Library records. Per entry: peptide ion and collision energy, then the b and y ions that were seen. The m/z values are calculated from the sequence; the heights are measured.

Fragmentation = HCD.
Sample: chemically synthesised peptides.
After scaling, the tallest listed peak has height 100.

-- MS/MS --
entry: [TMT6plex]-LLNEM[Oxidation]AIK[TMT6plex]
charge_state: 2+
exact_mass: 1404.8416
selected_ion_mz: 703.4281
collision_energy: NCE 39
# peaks
1) 343.254;100% (b1)
2) 376.276;80% (y1)
3) 456.338;38% (b2)
4) 489.360;24% (y2)
5) 560.397;24% (y3)
6) 570.381;23% (b3)
7) 699.424;23% (b4)
8) 707.432;2% (y4)
9) 836.475;1% (y5)
10) 846.459;2% (b5)
11) 917.496;3% (b6)
12) 950.518;2% (y6)
13) 1030.580;2% (b7)
14) 1063.602;1% (y7)

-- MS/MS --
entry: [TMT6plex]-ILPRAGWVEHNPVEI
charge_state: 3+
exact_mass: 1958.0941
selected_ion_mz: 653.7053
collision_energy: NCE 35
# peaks
1) 132.102;3% (y1)
2) 261.145;1% (y2)
3) 343.254;7% (b1)
4) 355.250;3% (b4++)
5) 360.213;1% (y3)
6) 456.338;4% (b2)
7) 457.266;7% (y4)
8) 512.319;3% (b7++)
9) 561.853;9% (b8++)
10) 626.374;100% (b9++)
11) 694.904;67% (b10++)
12) 751.925;94% (b11++)
13) 800.451;1% (b12++)
14) 1251.741;6% (b9)

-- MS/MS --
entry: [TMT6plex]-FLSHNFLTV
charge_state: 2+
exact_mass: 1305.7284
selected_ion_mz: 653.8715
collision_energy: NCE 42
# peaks
1) 110.071;59% (immonium H)
2) 219.134;5% (y2)
3) 357.710;61% (b4++)
4) 377.239;15% (b1)
5) 414.732;100% (b5++)
6) 465.756;15% (y8++)
7) 488.266;8% (b6++)
8) 490.323;21% (b2)
9) 577.355;79% (b3)
10) 714.414;16% (b4)
11) 828.457;5% (b5)

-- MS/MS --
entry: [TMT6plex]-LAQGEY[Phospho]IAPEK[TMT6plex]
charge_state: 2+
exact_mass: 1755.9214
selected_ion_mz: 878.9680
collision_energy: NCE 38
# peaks
1) 343.254;55% (b1)
2) 376.276;46% (y1)
3) 414.291;41% (b2)
4) 505.318;5% (y2)
5) 542.350;34% (b3)
6) 599.371;10% (b4)
7) 602.371;100% (y3)
8) 673.408;39% (y4)
9) 728.414;22% (b5)
10) 786.492;10% (y5)
11) 971.444;17% (b6)
12) 1029.522;5% (y6)
13) 1084.528;12% (b7)
14) 1155.565;14% (b8)
15) 1158.565;1% (y7)
16) 1215.586;8% (y8)
17) 1381.660;3% (b10)
18) 1414.682;4% (y10)

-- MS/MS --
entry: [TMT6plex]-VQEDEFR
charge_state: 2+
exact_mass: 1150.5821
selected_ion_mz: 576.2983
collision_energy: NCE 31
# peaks
1) 175.119;26% (y1)
2) 322.187;100% (y2)
3) 329.239;19% (b1)
4) 451.230;55% (y3)
5) 457.297;10% (b2)
6) 566.257;12% (y4)
7) 586.340;15% (b3)
8) 695.299;4% (y5)
9) 701.367;70% (b4)
10) 823.358;16% (y6)
11) 830.409;79% (b5)
12) 977.478;13% (b6)

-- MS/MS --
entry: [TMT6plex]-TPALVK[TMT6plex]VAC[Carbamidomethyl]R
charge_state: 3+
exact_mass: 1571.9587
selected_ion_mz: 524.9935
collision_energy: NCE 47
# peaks
1) 175.119;70% (y1)
2) 331.218;100% (b1)
3) 335.150;14% (y2)
4) 406.187;17% (y3)
5) 431.760;8% (y5++)
6) 481.294;11% (y6++)
7) 499.308;43% (b3)
8) 505.255;17% (y4)
9) 534.863;44% (b6++)
10) 537.836;10% (y7++)
11) 573.355;11% (y8++)
12) 584.397;26% (b7++)
13) 612.392;38% (b4)
14) 619.915;5% (b8++)
15) 621.881;63% (y9++)
16) 699.931;6% (b9++)
17) 711.460;13% (b5)
18) 862.513;8% (y5)
19) 961.581;9% (y6)
20) 1074.666;5% (y7)
21) 1145.703;7% (y8)
22) 1242.755;8% (y9)

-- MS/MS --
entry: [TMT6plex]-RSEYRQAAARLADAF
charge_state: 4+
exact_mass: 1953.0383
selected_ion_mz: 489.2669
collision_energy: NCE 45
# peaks
1) 166.086;100% (y1)
2) 193.639;10% (b1++)
3) 237.123;5% (y2)
4) 237.155;3% (b2++)
5) 301.677;20% (b3++)
6) 307.842;9% (b5+++)
7) 350.528;6% (b6+++)
8) 374.207;5% (b7+++)
9) 383.208;6% (b4++)
10) 386.271;7% (b1)
11) 397.886;8% (b8+++)
12) 421.565;11% (b9+++)
13) 453.246;16% (y9++)
14) 461.259;23% (b5++)
15) 473.599;15% (b10+++)
16) 511.293;4% (b11+++)
17) 517.275;17% (y10++)
18) 534.972;11% (b12+++)
19) 573.315;21% (b13+++)
20) 596.325;10% (b8++)
21) 602.346;12% (b3)
22) 631.844;26% (b9++)
23) 692.373;4% (y6)
24) 765.409;6% (b4)
25) 905.484;4% (y9)

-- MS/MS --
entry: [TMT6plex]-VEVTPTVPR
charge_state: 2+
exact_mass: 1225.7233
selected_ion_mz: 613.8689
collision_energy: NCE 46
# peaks
1) 175.119;47% (y1)
2) 272.172;58% (y2)
3) 329.239;38% (b1)
4) 371.240;13% (y3)
5) 458.281;100% (b2)
6) 472.288;3% (y4)
7) 557.350;61% (b3)
8) 569.341;23% (y5)
9) 658.397;68% (b4)
10) 670.388;7% (y6)
11) 755.450;3% (b5)
12) 769.457;12% (y7)
13) 856.498;11% (b6)
14) 898.499;11% (y8)

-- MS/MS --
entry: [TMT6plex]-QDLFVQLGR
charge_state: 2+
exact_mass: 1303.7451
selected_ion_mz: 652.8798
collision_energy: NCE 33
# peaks
1) 175.119;42% (y1)
2) 232.140;12% (y2)
3) 345.224;9% (y3)
4) 358.229;35% (b1)
5) 473.256;97% (b2)
6) 572.352;11% (y5)
7) 586.340;33% (b3)
8) 719.420;20% (y6)
9) 733.408;56% (b4)
10) 832.504;100% (y7)
11) 947.531;27% (y8)
12) 960.535;35% (b6)
13) 1073.619;8% (b7)
14) 1130.641;10% (b8)

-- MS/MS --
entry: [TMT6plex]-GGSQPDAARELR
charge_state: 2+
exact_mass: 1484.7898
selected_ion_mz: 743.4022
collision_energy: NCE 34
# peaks
1) 175.119;43% (y1)
2) 287.192;6% (b1)
3) 288.203;63% (y2)
4) 344.213;5% (b2)
5) 358.214;2% (y6++)
6) 417.246;8% (y3)
7) 431.245;9% (b3)
8) 464.254;1% (y8++)
9) 528.283;1% (y9++)
10) 535.283;4% (b9++)
11) 559.304;38% (b4)
12) 571.799;1% (y10++)
13) 573.347;2% (y4)
14) 599.804;9% (b10++)
15) 600.310;7% (y11++)
16) 644.384;3% (y5)
17) 656.357;22% (b5)
18) 715.421;83% (y6)
19) 771.383;100% (b6)
20) 830.448;1% (y7)
21) 842.421;3% (b7)
22) 913.458;3% (b8)
23) 927.501;9% (y8)
24) 1069.559;3% (b9)
25) 1198.601;17% (b10)
26) 1199.613;6% (y11)
27) 1311.685;8% (b11)

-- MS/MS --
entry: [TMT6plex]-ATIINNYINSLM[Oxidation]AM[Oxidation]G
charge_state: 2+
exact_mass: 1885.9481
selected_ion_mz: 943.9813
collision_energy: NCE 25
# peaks
1) 223.075;42% (y2)
2) 294.112;82% (y3)
3) 441.147;70% (y4)
4) 515.339;20% (b3)
5) 554.231;19% (y5)
6) 628.423;34% (b4)
7) 641.263;15% (y6)
8) 742.466;19% (b5)
9) 755.306;28% (y7)
10) 856.509;39% (b6)
11) 1019.572;73% (b7)
12) 1132.656;100% (b8)
13) 1246.699;37% (b9)
14) 1333.731;28% (b10)
15) 1446.815;31% (b11)
16) 1593.851;27% (b12)

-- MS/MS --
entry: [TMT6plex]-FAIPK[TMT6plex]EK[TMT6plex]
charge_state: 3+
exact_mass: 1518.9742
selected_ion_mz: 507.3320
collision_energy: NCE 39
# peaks
1) 376.276;20% (y1)
2) 377.239;31% (b1)
3) 431.792;2% (y3++)
4) 448.276;57% (b2)
5) 480.318;100% (y4++)
6) 505.318;11% (y2)
7) 508.339;5% (b5++)
8) 536.860;20% (y5++)
9) 561.360;43% (b3)
10) 572.379;22% (y6++)
11) 862.576;2% (y3)
12) 959.629;22% (y4)

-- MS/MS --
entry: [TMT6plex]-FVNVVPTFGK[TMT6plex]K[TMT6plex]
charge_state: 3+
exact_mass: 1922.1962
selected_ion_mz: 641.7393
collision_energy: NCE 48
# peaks
1) 376.276;25% (y1)
2) 377.239;64% (b1)
3) 395.781;2% (y3++)
4) 469.315;3% (y4++)
5) 476.307;35% (b2)
6) 519.839;3% (y5++)
7) 568.366;14% (y6++)
8) 590.350;100% (b3)
9) 617.900;1% (y7++)
10) 689.418;30% (b4)
11) 733.534;1% (y2)
12) 788.487;9% (b5)
13) 790.555;7% (y3)
14) 937.624;5% (y4)
15) 1038.671;3% (y5)
16) 1135.724;11% (y6)
17) 1234.792;1% (y7)

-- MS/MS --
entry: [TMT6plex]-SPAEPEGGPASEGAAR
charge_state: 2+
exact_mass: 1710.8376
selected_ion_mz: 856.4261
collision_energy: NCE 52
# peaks
1) 175.119;93% (y1)
2) 246.156;12% (y2)
3) 317.202;100% (b1)
4) 374.215;52% (y4)
5) 414.255;7% (b2)
6) 485.292;26% (b3)
7) 503.257;5% (y5)
8) 590.289;6% (y6)
9) 614.335;33% (b4)
10) 661.326;2% (y7)
11) 758.379;4% (y8)
12) 815.401;3% (y9)
13) 840.430;2% (b6)
14) 872.422;10% (y10)
15) 897.452;3% (b7)
16) 954.473;5% (b8)
17) 1001.465;2% (y11)
18) 1098.517;6% (y12)